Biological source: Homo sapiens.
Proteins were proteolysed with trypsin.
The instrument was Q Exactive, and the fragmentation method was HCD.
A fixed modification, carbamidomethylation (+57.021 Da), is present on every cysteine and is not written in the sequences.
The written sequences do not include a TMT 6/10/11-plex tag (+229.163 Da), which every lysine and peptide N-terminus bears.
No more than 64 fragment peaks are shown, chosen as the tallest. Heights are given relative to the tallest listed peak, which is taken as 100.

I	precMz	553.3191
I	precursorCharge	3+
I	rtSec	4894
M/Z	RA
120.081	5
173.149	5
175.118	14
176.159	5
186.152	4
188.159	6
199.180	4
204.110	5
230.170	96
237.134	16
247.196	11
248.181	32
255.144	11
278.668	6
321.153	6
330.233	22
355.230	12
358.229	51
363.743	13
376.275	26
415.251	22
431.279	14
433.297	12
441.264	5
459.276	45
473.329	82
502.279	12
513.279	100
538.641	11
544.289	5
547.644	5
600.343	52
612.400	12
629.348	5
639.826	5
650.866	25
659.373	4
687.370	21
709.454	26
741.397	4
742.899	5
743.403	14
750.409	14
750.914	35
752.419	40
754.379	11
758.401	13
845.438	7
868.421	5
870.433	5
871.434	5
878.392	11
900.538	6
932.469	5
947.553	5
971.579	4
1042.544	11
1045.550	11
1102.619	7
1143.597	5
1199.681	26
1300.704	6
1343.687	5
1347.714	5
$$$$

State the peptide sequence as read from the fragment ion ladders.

In neutral form, the 3+ precursor at m/z 553.3191 has a mass of 1656.935 Da.

y ladder as read from the C-terminus, with water plus a proton (19.018) as the base:
y1 376.275: +357.257 = K(+229.16)
y2 473.329: +97.054 = P
y? 900.538: +427.209 = an unread stretch
y? 971.579: +71.041 = A
y? 1102.619: +131.040 = M
y? 1199.681: +97.062 = P
From the end of the y ladder to the whole peptide (MH+): 458.26 = a gap that could be Q + T, after taking off the terminal +229.16

For the b series, read from the N-terminus and start from a proton (1.007):
b1 358.229: +357.222 = Q with the terminal +229.16
b2 459.276: +101.047 = T
b4 687.370: +228.094 = a gap that could be D + L/I, or E + V, or M + P, or N + N
b5 758.401: +71.031 = A
b6 845.438: +87.037 = S
b7 932.469: +87.031 = S

The complement of y 473.329 lies 253.15 from b 932.469: a gap that could be P + R

Together the steps give QTPMASS[gap 253.15]PK, with each open stretch written as its mass.

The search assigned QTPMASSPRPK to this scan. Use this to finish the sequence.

PR accounts for the 253.15 gap (calc. 253.154).
Total: 1656.939 Da calculated, 1656.935 Da from the precursor.

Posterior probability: 0.99
Fragment annotation: cleaved tag = 230.170, y_2 = 473.329, y_9 2+ = 600.343, b_1 = 358.229, b_2 = 459.276, y_9 = 1199.681, y_4-NH3 = 709.454, y_1 = 376.275, y_10 2+ = 650.866, a_1 = 330.233, b_4 = 687.370, a_2 = 431.279, b_5 = 758.401, y_4 2+ = 363.743, y_4-NH3 2+ = 355.230, y_3-NH3 = 612.400, b_6 = 845.438, y_8 = 1102.619, y_6 = 900.538, y_10 = 1300.704, precursor-NH3 3+ = 547.644, b_7 = 932.469, b_2-H2O = 441.264, y_7 = 971.579, a_4 = 659.373